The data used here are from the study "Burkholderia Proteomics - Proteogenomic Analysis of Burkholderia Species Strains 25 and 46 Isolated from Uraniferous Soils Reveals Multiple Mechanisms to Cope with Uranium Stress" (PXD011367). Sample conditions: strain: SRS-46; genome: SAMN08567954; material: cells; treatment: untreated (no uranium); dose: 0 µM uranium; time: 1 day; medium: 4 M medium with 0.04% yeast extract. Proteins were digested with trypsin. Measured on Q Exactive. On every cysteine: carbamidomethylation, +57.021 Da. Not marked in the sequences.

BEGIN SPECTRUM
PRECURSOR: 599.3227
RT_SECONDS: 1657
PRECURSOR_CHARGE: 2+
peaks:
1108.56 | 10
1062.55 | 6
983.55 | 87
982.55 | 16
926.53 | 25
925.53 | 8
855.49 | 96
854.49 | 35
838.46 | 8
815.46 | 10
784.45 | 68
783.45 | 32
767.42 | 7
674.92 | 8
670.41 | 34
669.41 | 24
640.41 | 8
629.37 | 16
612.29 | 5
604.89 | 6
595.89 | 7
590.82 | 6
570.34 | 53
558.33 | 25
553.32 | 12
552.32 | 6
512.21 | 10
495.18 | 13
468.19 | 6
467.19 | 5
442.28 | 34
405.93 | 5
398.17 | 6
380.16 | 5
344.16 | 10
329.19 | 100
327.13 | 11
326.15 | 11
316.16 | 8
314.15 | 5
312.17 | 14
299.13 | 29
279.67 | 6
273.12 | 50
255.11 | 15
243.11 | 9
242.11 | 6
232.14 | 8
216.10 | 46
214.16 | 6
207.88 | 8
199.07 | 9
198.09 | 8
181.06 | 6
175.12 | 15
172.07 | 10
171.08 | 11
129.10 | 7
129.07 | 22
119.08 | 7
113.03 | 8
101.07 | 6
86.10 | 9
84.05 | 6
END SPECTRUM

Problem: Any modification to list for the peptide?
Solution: None.

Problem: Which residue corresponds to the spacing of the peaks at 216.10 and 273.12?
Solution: Between the peaks lies a gap of 57.02, matching glycine (G), for which the residue mass is 57.02.

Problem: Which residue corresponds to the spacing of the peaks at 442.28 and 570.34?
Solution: The peaks are 128.06 apart, matching glutamine (Q) with residue mass 128.06.

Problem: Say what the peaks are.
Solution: 175.12 -> y1, 232.14 -> y2, 329.19 -> y3, 442.28 -> y4, 570.34 -> y5, 669.41 -> y6, 783.45 -> y7, 854.49 -> y8, 925.53 -> y9, 982.55 -> y10, 216.10 -> b2, 273.12 -> b3, 344.16 -> b4, 312.17 -> y3-NH3, 198.09 -> b2-H2O, 199.07 -> b2-NH3, 255.11 -> b3-H2O, 326.15 -> b4-H2O, 327.13 -> b4-NH3, 398.17 -> b5-NH3, 512.21 -> b6-NH3, 316.16 -> a4, 129.07 -> internal-GA, 172.07 -> internal-NG, 243.11 -> internal-NGA, 314.15 -> internal-NGAA, 84.05 -> imm Q-NH3, 86.10 -> imm L/I, 101.07 -> imm Q

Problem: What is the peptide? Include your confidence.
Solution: TNGAANVQLPGR (high)

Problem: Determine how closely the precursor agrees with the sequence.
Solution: The m/z should be 599.3204 in theory, so the error is +3.9 ppm.

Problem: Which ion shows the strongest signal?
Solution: The peak at m/z 329.19 belongs to y3, i.e. the last 3 residues (PGR), charge 1+.